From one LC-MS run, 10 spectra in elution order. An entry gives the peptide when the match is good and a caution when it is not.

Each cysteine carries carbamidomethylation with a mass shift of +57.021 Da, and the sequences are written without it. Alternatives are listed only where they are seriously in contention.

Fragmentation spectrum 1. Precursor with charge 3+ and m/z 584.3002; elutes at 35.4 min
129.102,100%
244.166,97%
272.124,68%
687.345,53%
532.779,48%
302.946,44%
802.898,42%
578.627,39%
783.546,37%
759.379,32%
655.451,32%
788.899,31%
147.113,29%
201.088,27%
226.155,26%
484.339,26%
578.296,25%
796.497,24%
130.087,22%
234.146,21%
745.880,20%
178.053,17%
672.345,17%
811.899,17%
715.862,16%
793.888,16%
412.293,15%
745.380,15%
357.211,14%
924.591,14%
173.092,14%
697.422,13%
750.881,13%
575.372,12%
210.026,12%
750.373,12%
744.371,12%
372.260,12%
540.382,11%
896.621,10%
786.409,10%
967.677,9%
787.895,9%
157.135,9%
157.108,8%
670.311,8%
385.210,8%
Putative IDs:
  RLSSQDVLRCQSSSK (confidence 90%)
Cleavages seen: 6 of 14
Fragment ions: 129.102 [y1-H2O] | 130.087 [y1-NH3] | 147.113 [y1] | 234.146 [y2] | 532.779 [y9^2+] | 578.296 [parent-H2O^3+] | 578.627 [parent-NH3^3+] | 670.311 [b6-NH3] | 672.345 [b11^2+] | 687.345 [b6] | 715.862 [b12^2+] | 750.373 [b13-H2O^2+] | 750.881 [b13-H2O^2+ 13C] | 759.379 [b13^2+] | 786.409 [b7] | 788.899 [y14-H2O^2+] | 793.888 [b14-H2O^2+] | 802.898 [b14^2+]
Likely co-fragmented peptide: AEAIKALVKPK, 2+, precursor 584.38. Ions: 201.088 [b2] | 244.166 [y2] | 272.124 [b3] | 372.260 [y3] | 385.210 [b4] | 655.451 [y6] | 697.422 [b7] | 783.546 [y7] | 796.497 [b8] | 924.591 [b9]

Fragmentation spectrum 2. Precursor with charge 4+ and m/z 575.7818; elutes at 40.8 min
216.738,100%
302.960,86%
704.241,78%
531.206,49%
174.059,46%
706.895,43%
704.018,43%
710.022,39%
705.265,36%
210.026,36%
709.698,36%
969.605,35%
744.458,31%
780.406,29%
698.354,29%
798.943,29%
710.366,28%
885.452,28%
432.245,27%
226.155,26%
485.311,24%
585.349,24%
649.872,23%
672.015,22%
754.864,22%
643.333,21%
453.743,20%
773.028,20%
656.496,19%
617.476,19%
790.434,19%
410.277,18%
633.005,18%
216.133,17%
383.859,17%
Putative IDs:
  [Acetyl]-MDDKGDPSNEEAPKAIKPTSK (confidence 65%)
  MDDK[Acetyl]GDPSNEEAPKAIKPTSK (confidence 25%)
The doubt is over which residue is modified.
Fragment ions under the best match: 174.059 [b1] | 216.133 [y2-H2O] | 410.277 [int. PKAI] | 432.245 [y4] | 485.311 [y9^2+] | 585.349 [y11^2+] | 633.005 [y18^3+] | 649.872 [y12^2+] | 706.895 [y13^2+] | 709.698 [y20^3+] | 744.458 [y7] | 790.434 [y15-NH3^2+] | 798.943 [y15^2+] | 969.605 [y9]

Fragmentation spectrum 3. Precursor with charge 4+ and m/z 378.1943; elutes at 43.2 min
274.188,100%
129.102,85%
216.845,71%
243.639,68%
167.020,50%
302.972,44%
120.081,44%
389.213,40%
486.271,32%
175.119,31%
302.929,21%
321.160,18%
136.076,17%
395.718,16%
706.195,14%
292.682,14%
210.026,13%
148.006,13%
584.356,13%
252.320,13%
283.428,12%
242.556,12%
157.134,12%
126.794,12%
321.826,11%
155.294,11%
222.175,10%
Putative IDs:
  KFAMKEMGTPDVR (confidence 90%)
Cleavages seen: 4 of 12
Fragment ions: 120.081 [F immonium] | 175.119 [y1] | 243.639 [y4^2+] | 274.188 [y2] | 389.213 [y3] | 486.271 [y4]

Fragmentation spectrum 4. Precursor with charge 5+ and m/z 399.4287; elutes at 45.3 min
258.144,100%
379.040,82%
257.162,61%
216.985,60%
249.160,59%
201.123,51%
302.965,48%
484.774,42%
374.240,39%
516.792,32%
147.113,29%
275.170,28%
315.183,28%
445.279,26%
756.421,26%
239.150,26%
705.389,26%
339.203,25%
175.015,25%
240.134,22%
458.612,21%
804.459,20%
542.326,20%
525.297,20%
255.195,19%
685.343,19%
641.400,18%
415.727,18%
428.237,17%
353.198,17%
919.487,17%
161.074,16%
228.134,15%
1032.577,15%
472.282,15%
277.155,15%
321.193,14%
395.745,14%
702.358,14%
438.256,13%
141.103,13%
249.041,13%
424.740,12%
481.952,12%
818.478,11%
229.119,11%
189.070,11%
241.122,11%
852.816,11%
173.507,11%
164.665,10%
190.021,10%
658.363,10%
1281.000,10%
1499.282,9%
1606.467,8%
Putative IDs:
  IYKKGDIVDIKGMGTVQK (confidence 90%)
Cleavages seen: 8 of 17
Fragment ions: 147.113 [y1] | 249.160 [a2] | 257.162 [y2-H2O] | 258.144 [y2-NH3] | 275.170 [y2] | 277.155 [b2] | 321.193 [y9^3+] | 353.198 [b6^2+] | 374.240 [y3] | 415.727 [y8-H2O^2+] | 424.740 [y8^2+] | 472.282 [y9-H2O^2+] | 516.792 [b9^2+] | 702.358 [y7-H2O] | 705.389 [b6] | 818.478 [b7] | 1032.577 [b9]

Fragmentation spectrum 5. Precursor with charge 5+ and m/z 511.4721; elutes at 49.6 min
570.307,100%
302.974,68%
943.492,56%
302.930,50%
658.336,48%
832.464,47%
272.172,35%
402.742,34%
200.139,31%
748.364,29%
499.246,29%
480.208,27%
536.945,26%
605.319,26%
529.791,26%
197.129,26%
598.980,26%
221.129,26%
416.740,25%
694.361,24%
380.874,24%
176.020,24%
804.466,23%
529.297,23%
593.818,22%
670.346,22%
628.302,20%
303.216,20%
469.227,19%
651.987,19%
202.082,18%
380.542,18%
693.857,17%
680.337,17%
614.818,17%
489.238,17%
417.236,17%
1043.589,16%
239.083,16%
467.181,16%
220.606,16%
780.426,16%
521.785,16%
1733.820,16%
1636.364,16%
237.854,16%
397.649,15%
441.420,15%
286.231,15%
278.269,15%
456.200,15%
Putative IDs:
  RVKEGYVPQEEVPVYENKYVK (confidence 90%)
Cleavages seen: 8 of 20
Fragment ions: 380.542 [y9^3+] | 380.874 [y9^3+ 13C] | 416.740 [b7^2+] | 489.238 [int. PVYE] | 521.785 [y8^2+] | 529.297 [b9^2+] | 570.307 [y9^2+] | 593.818 [b10^2+] | 658.336 [b11^2+] | 780.426 [y6] | 832.464 [b7] | 943.492 [y7]

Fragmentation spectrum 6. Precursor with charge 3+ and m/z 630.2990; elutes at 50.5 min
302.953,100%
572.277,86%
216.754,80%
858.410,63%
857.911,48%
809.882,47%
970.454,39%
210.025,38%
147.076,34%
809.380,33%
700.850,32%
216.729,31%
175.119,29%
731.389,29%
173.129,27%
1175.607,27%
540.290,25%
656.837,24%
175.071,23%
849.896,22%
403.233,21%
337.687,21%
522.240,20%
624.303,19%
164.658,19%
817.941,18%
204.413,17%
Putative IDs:
  SSPSMSHMEALGKAWNR (confidence 90%)
Cleavages seen: 7 of 16
Fragment ions: 147.076 [a2] | 175.071 [b2] | 175.119 [y1] | 337.687 [y5^2+] | 572.277 [y15^3+] | 624.303 [parent-H2O^3+] | 656.837 [y11^2+] | 731.389 [y6] | 809.380 [y14^2+] | 809.882 [y14^2+ 13C] | 857.911 [y15^2+] | 858.410 [y15^2+ 13C] | 1175.607 [y10]

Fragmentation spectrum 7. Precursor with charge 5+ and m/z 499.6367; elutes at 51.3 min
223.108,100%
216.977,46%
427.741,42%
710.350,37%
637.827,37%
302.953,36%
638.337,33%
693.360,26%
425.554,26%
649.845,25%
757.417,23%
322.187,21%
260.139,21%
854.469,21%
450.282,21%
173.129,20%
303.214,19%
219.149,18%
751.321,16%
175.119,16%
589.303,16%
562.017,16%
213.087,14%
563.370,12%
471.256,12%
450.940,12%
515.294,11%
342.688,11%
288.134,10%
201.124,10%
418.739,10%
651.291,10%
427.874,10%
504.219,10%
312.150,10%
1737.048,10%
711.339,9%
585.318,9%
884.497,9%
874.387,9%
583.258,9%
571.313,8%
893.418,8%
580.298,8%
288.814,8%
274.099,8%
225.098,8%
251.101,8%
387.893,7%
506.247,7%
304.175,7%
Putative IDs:
  SYSADGKGTESHPPEDSWLKFR (confidence 90%)
Cleavages seen: 9 of 21
Fragment ions: 175.119 [y1] | 223.108 [a2] | 251.101 [b2] | 304.175 [y2-H2O] | 322.187 [y2] | 418.739 [y6^2+] | 425.554 [y10^3+] | 450.282 [y3] | 515.294 [int. SWLK] | 563.370 [y4] | 580.298 [y9-H2O^2+] | 589.303 [y9^2+] | 637.827 [y10^2+] | 893.418 [y15^2+]

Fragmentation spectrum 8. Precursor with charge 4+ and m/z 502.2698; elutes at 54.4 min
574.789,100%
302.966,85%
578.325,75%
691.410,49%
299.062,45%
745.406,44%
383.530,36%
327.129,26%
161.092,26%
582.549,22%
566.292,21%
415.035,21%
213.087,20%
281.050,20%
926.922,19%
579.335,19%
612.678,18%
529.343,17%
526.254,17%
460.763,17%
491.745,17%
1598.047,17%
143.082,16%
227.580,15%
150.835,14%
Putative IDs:
  STVKISELPDNMLSTSRK (confidence 90%)
Cleavages seen: 5 of 17
Fragment ions: 161.092 [a2] | 213.087 [int. PD] | 327.129 [int. PDN] | 383.530 [y10^3+] | 526.254 [y9^2+] | 574.789 [y10^2+] | 578.325 [y5] | 691.410 [y6] | 745.406 [b7]

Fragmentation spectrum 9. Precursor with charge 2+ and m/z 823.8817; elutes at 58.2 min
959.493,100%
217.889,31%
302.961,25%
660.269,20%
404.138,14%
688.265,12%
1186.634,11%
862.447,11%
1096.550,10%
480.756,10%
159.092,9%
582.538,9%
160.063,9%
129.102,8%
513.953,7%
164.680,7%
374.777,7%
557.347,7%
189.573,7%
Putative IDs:
  CGWFHPPANEIYR (confidence 90%)
Cleavages seen: 4 of 12
Fragment ions: 159.092 [W immonium] | 404.138 [b3] | 660.269 [a5] | 688.265 [b5] | 862.447 [y7] | 959.493 [y8] | 1096.550 [y9]

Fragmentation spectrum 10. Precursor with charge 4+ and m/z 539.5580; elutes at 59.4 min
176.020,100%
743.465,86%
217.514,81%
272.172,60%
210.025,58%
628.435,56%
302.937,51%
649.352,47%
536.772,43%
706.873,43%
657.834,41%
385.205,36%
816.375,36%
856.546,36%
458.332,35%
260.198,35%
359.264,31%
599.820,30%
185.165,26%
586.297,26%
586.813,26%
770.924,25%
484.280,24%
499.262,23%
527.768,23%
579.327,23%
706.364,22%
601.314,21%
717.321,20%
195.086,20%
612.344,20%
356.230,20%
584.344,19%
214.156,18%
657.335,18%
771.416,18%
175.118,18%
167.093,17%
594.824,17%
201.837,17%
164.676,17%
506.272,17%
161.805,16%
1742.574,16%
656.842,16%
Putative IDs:
  GKGGSGDSAVKQVQIDGLVVLK (confidence 90%)
Cleavages seen: 10 of 21
Fragment ions: 260.198 [y2] | 356.230 [int. VKQ] | 359.264 [y3] | 385.205 [int. DGLV] | 458.332 [y4] | 527.768 [b12-H2O^2+] | 536.772 [b12^2+] | 586.297 [b13^2+] | 628.435 [y6] | 706.873 [b15^2+] | 717.321 [b9] | 743.465 [y7] | 816.375 [b10] | 856.546 [y8]

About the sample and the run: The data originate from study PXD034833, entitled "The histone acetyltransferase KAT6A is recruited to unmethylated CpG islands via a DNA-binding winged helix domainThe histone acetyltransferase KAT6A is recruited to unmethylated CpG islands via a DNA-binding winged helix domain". The material is from Homo sapiens. Sample conditions: strain: HEK293; material: cells; extract: FLAG immunoprecipitation. The digestion used trypsin. Acquired on Q Exactive HF with HCD.